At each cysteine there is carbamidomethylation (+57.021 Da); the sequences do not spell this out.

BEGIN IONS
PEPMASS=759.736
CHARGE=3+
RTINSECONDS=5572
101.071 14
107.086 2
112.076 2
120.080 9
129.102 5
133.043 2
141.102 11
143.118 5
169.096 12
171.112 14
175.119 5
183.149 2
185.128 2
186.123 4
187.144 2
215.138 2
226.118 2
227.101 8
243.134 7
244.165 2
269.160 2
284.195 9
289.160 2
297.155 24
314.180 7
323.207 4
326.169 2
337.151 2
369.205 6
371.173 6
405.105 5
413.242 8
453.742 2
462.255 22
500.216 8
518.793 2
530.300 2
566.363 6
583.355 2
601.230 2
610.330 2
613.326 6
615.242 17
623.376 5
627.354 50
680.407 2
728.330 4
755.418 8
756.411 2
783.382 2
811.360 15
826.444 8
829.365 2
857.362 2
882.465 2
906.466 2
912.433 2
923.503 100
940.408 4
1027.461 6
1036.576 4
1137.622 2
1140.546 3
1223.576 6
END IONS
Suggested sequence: VALEPLCEDLTIPAQPQLNR
Probability: 99%
Modified residues: only the fixed ones | Formula: C99H165N27O32S | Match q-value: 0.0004 | Observed mass: 2276.186 Da | Order not fixed by the main ion series: V1-A2, P5-L6, C7-E8, Q17-L18
Identified fragments: 175.12 [y(1) +R]; 289.16 [y(2) +N]; 530.30 [y(4) +QL]; 627.35 [y(5) +P]; 314.18 [y(5)^2+]; 755.42 [y(6) +Q]; 826.44 [y(7) +A]; 923.50 [y(8) +P]; 462.26 [y(8)^2+]; 1036.58 [y(9) +I]; 518.79 [y(9)^2+]; 1137.62 [y(10) +T]; 171.11 [b(2) +VA]; 284.20 [b(3) +L]; 413.24 [b(4) +E]; 623.38 [b(6) +PL]; 912.43 [b(8) +CE]; 1027.46 [b(9) +D]; 1140.55 [b(10) +L]; 610.33 [y(5)-NH3]; 906.47 [y(8)-NH3]; 453.74 [y(8)-NH3^2+]; 1223.58 [b(11)-H2O]; 143.12 [a(2)]; 141.10 [int(PA-CO)]; 169.10 [int(PA)]; 185.13 [int(AL)]; 187.14 [int(LT-CO)]; 215.14 [int(LT)]; 226.12 [int(QP)]; 227.10 [int(EP)]; 243.13 [int(LE)]; 297.16 [int(PAQ)]; 371.17 [int(PLC)]; 405.11 [int(CED)]; 500.22 [int(EPLC)]; 615.24 [int(PLCED)]; 101.07 [immonium Q]; 133.04 [immonium C(cam)]

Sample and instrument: Conditions of this sample: organism: Mycobacterium smegmatis; material: cell lysate immunoprecipitate; treatment: anti-FLAG pull-down; time: 12 h growth. Enzyme: trypsin. The fragmentation method was HCD, and the measurements were made on orbitrap.